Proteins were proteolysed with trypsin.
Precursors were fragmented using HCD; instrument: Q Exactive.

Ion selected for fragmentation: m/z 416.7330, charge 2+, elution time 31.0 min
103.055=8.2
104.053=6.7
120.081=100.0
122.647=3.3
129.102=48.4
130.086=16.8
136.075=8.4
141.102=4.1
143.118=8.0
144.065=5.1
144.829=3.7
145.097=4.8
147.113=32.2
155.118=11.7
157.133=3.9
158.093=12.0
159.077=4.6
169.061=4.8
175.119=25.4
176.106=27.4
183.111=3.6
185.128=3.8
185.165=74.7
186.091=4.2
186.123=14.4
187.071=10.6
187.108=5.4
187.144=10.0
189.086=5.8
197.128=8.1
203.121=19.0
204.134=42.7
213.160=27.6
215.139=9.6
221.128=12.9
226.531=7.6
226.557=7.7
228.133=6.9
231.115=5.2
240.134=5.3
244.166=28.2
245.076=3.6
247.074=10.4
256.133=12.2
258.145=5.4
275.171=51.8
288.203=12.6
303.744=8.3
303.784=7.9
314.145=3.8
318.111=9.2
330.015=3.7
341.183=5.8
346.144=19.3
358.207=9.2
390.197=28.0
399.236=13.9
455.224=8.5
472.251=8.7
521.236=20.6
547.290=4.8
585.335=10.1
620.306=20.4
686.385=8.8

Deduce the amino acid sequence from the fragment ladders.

The neutral mass calculated from the precursor m/z 416.7330 and charge 2+ is 831.451 Da.

y ladder as read from the C-terminus, with water plus a proton (19.018) as the base:
y1 147.113: +128.095 = K
y2 204.134: +57.021 = G
y3 275.171: +71.037 = A
y4 390.197: +115.026 = D
y5 521.236: +131.039 = M
y6 620.306: +99.070 = V
What remains between the final y ion and the whole peptide (MH+)? 212.15 = a gap that could be L/I + V

What the steps support is {212.15}VMDAGK; they leave the rest open.

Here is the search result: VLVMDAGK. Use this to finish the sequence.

VL accounts for the 212.15 gap (calc. 212.152).
Peptide mass: 831.452 Da (calculated).

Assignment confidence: confident
Annotation: [(147.113, "y1+ +K"), (204.134, "y2+ +G"), (275.171, "y3+ +A"), (390.197, "y4+ +D"), (521.236, "y5+ +M"), (620.306, "y6+ +V"), (213.160, "b2+ +VL"), (129.102, "y1-H2O+"), (130.086, "y1-NH3+"), (186.123, "y2-H2O+"), (187.108, "y2-NH3+"), (258.145, "y3-NH3+"), (185.165, "a2+"), (318.111, "internal MDA"), (346.144, "internal VMD"), (104.053, "Imm-M")]